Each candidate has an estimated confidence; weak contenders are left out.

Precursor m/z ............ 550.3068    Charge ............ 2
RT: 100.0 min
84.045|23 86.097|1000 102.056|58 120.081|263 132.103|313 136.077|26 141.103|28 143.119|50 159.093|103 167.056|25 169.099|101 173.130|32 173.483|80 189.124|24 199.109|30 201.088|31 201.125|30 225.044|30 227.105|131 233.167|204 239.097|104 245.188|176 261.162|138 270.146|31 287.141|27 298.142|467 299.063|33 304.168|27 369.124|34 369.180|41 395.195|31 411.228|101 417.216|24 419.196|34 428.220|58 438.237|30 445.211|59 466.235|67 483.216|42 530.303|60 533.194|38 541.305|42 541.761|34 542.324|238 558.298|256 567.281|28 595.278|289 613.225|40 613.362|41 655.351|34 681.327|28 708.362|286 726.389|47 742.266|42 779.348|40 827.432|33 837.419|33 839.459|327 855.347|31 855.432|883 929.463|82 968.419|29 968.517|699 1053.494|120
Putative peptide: FLPEAPAELL (99%)
PTMs: none
Chemical formula: C53H82N10O15
Precursor mass error: +2.7 ppm
Explained intensity: 78%
Bond coverage: 7 of 9
Source protein: DNA replication licensing factor MCM2 (MCM2, P49736)
Position in protein: 247-256
Measured neutral mass: 1098.599 Da
Peaks accounted for: 84.045 immonium E-H2O, 86.097 immonium L/I, 102.056 immonium E, 120.081 immonium F, 132.103 y1, 141.103 int. AP-CO, 169.099 int. AP, 199.109 int. PE-CO, 201.088 int. EA, 227.105 int. PE, 233.167 a2, 245.188 y2, 261.162 b2, 298.142 int. PEA, 369.180 int. EAPA, 395.195 int. PEAP, 411.228 int. LPEA, 466.235 int. PEAPA, 530.303 a5, 541.305 prec-H2O++, 542.324 y5, 558.298 b5, 595.278 int. PEAPAE, 613.362 y6, 655.351 b6, 726.389 b7, 827.432 a8, 837.419 b8-H2O, 839.459 y8, 855.432 b8, 968.517 b9

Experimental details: The sample comes from Homo sapiens. Conditions of this sample: run type: fraction series; strain: SK-N-MC expressing HLA-A*02:01; material: cells; health: Ewing sarcoma; treatment: untreated; extract: HLA class I peptides (bb7.2 immunoprecipitation); fraction: 3. A protease was not used on the sample before the peptides were measured. Mass spectrometer used: Orbitrap Fusion.